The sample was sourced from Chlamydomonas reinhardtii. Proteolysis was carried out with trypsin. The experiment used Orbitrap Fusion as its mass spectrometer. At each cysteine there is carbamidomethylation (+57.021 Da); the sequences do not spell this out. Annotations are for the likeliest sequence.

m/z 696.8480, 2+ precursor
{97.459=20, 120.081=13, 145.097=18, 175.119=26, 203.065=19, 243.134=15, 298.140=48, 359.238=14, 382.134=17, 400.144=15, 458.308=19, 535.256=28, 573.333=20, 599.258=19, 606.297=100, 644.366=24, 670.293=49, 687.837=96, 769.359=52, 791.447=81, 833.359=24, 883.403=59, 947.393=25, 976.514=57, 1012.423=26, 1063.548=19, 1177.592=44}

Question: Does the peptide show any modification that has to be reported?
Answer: No, none.

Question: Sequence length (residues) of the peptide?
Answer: 14 amino acid residues.

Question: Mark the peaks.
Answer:
175.119	y1+
359.238	y3+
458.308	y4+
573.333	y5+
644.366	y6+
791.447	y7+
976.514	y9+
1063.548	y10+
1177.592	y12+
400.144	b5-NH3+
687.837	precursor-H2O++
120.081	imm(F)

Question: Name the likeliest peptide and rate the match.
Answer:
1. QSGGSGQFADVAIR (99%)